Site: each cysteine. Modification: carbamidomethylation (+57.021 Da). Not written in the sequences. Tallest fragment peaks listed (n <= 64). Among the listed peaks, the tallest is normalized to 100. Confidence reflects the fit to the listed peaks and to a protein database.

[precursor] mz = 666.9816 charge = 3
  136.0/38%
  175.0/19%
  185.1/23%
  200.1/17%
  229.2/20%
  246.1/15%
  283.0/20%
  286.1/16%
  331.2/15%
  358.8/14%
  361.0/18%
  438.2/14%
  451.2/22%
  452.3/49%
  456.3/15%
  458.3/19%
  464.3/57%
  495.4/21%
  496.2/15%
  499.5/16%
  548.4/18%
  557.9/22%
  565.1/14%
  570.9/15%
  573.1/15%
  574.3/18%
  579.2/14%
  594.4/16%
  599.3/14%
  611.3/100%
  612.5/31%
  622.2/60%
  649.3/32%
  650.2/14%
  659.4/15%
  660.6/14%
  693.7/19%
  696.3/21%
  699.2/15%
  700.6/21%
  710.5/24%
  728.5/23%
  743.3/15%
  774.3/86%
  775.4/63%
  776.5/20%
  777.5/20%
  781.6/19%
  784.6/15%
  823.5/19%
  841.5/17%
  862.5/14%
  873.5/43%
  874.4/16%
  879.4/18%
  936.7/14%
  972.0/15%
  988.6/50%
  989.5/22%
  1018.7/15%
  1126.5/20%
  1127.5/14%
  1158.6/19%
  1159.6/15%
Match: YGYTGGEIGLDVYFSMAR (prob. 99%)
Mods: none
Molecular formula: C91H131N21O28S
Calculated monoisotopic mass: 1997.9193 Da
Error: +1.8 ppm
Bond coverage: 10 of 17
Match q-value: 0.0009
Neutral mass: 1997.923 Da
Labelled peaks:
mz,ion
136.0,imm(Y)
175.0,y1
229.2,y2-NH3
246.1,y2
464.3,y4
599.3,b6
611.3,y5
612.5,y5 M+1
728.5,b7
774.3,y6
841.5,b8
873.5,y7
874.4,y7 M+1
988.6,y8
989.5,y8 M+1
1126.5,b11
1127.5,b11 M+1
1158.6,y10
1159.6,y10 M+1

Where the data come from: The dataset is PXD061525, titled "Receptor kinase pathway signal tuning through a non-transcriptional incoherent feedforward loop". This sample is of Arabidopsis thaliana origin. Enzyme used for proteolysis: trypsin. The mass spectrometer was Orbitrap Fusion. Fragment tolerance: 0.5 m/z.